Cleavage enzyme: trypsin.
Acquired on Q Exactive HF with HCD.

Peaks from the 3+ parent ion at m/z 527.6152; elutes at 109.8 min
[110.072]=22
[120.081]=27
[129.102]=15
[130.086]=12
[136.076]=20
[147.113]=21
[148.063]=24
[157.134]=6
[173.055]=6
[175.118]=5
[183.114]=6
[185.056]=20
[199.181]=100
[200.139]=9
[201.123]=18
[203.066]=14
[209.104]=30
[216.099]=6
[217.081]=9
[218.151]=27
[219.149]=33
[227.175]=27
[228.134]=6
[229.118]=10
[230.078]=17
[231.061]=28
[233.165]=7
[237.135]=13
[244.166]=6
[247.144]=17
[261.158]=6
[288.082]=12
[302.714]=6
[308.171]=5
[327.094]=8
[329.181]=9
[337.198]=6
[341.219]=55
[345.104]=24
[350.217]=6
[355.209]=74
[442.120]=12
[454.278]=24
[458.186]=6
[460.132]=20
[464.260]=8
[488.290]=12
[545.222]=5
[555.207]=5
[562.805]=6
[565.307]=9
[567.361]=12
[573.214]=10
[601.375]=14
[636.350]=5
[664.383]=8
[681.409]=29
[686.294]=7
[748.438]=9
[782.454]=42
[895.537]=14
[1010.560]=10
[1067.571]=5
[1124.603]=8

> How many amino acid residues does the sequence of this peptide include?
15 amino acid residues.

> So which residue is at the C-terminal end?
Lysine [K].

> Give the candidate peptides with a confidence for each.
1) ILDDGGDLTNLVHAK [0.99]

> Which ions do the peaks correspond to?
H immonium = 110.072 | y1-H2O = 129.102 | y1-NH3 = 130.086 | y1 = 147.113 | int(DG) = 173.055 | a2 = 199.181 | y2-H2O = 200.139 | y2-NH3 = 201.123 | int(DD-CO) = 203.066 | int(HA) = 209.104 | int(TN) = 216.099 | y2 = 218.151 | b2 = 227.175 | int(NL) = 228.134 | int(LD) = 229.118 | int(DGG) = 230.078 | int(DD) = 231.061 | int(VH) = 237.135 | int(DDG) = 288.082 | int(VHA) = 308.171 | int(LTN) = 329.181 | y3-H2O = 337.198 | int(DDGG) = 345.104 | int(LVH) = 350.217 | y3 = 355.209 | y4 = 454.278 | int(NLVH) = 464.260 | y11(2+) = 562.805 | y5 = 567.361 | y6-NH3 = 664.383 | y6 = 681.409 | b7 = 686.294 | y7 = 782.454 | y8 = 895.537 | y9 = 1010.560 | y10 = 1067.571 | y11 = 1124.603

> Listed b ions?
b2 and b7.

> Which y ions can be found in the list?
y1, y2, y3, y4, y5, y6, y7, y8, y9, y10 and y11.

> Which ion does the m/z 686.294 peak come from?
At m/z 686.294 the ion is b7, which denotes the first 7 residues (ILDDGGD), charge 1+.

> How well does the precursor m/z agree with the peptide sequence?
m/z calculated: 527.6141. Resulting error: +2.0 ppm.